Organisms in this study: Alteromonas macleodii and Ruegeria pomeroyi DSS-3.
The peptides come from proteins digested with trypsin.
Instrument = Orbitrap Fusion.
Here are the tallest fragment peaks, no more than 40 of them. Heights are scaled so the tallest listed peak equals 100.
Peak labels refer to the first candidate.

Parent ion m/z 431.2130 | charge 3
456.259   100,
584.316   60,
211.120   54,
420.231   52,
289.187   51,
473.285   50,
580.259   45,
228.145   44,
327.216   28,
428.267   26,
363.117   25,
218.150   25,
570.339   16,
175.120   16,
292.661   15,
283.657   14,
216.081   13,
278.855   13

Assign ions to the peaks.
218.150 (y2 +AK) | 289.187 (y3 +A) | 420.231 (y4 +M) | 580.259 (y5 +C[Carbamidomethyl]) | 228.145 (b2 +AR) | 327.216 (b3 +V) | 456.259 (b4 +E) | 584.316 (b5 +Q) | 292.661 (b5 2+) | 211.120 (b2-NH3) | 283.657 (b5-H2O 2+) | 363.117 (int. C[Carbamidomethyl]MA)

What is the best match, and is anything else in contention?
ARVEQQC[Carbamidomethyl]MAAK
Match confidence: almost certain, 99%

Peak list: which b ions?
b2, b3, b4 and b5.

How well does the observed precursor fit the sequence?
The mass error is -0.1 ppm, as the calculated m/z is 431.2130.

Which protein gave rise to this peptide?
Uncharacterized protein (SPO2084, Q5LRP1, Ruegeria pomeroyi), residues 109 to 119.

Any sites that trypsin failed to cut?
1 skipped, after R2.